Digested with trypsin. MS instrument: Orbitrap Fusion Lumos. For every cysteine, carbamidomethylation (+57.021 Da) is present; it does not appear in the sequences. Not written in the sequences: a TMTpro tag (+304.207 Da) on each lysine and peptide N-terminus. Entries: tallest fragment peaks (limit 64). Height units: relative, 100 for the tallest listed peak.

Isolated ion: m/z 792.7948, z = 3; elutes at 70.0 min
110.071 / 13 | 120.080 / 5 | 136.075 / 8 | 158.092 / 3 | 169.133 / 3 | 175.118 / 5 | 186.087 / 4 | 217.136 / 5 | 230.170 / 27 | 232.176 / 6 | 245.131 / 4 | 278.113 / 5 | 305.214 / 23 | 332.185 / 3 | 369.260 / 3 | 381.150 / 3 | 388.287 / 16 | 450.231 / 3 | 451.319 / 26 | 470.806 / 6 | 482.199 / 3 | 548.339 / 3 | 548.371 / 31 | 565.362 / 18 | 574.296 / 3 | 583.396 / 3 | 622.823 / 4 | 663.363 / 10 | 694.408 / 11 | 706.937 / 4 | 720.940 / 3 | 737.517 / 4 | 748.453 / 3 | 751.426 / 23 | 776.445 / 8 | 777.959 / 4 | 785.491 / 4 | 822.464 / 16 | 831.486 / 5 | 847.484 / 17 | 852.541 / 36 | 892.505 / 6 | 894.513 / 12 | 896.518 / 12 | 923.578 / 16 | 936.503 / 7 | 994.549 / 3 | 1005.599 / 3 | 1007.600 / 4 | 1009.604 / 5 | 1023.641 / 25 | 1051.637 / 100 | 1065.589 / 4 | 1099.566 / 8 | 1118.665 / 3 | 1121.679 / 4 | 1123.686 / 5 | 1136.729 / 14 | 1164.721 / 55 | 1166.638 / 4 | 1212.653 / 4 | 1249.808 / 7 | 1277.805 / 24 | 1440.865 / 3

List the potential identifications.
KDAQILYNAGENK
Probability correct: 0.99

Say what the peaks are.
1051.637 [b4], 1164.721 [b5], 852.541 [b2], 451.319 [y1], 1023.641 [a4], 1277.805 [b6], 305.214 [whole tag], 751.426 [y4], 565.362 [y2], 923.578 [b3], 822.464 [y5], 1136.729 [a5], 694.408 [y3], 1099.566 [y7], 136.075 [immonium Y], 936.503 [y6], 1249.808 [a6], 278.113 [internal YN], 777.959 [b8^2], 737.517 [b1], 1212.653 [y8], 186.087 [internal NA], 369.260 [b1^2], 1440.865 [b7], 548.339 [y2-NH3], 720.940 [b7^2], 158.092 [internal NA-CO]

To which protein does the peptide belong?
Annexin A3 (Anxa3, O35639), residues 177 to 189.

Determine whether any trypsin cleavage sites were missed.
Missed cleavage count: 1; located after K1.

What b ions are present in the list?
b1, b2, b3, b4, b5, b6, b7 and b8.